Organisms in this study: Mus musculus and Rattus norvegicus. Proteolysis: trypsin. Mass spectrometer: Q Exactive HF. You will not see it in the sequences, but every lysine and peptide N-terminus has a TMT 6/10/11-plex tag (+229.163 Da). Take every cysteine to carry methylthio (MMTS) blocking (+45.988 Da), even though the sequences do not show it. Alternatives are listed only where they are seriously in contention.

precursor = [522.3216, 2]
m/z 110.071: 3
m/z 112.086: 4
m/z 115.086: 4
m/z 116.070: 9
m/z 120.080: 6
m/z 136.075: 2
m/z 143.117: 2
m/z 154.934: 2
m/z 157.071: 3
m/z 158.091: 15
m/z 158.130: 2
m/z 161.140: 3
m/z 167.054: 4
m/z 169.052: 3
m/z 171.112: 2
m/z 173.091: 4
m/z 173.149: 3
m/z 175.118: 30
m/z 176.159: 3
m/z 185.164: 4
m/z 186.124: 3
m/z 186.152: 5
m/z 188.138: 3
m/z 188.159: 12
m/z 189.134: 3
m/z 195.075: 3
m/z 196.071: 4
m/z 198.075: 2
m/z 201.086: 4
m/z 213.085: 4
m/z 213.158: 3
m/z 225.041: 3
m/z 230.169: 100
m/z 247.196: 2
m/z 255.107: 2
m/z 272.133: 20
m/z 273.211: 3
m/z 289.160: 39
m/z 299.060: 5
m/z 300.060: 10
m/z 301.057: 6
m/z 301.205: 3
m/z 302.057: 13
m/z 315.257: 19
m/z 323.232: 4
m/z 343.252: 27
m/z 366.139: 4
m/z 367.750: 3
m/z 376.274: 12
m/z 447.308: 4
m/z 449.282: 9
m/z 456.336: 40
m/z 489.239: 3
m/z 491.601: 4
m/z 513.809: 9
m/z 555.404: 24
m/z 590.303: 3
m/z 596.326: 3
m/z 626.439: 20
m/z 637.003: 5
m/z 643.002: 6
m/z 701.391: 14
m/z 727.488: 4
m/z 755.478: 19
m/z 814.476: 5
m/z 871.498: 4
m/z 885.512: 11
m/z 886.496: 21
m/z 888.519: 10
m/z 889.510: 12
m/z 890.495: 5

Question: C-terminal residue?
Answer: Arginine, R.

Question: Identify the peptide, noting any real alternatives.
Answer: LLVAENR (95%)

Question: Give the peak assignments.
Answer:
mz,ion
230.169,whole tag
456.336,b2+
289.160,y2+
175.118,y1+
343.252,b1+
555.404,b3+
272.133,y2-NH3+
626.439,b4+
755.478,b5+
315.257,a1+
158.091,y1-NH3+
701.391,y6+
513.809,parent-NH3++
112.086,imm R-NH3
185.164,internal LV-CO
201.086,internal AE
173.091,internal AE-CO
727.488,a5+
489.239,y4+
213.158,internal LV
171.112,internal VA
143.117,internal VA-CO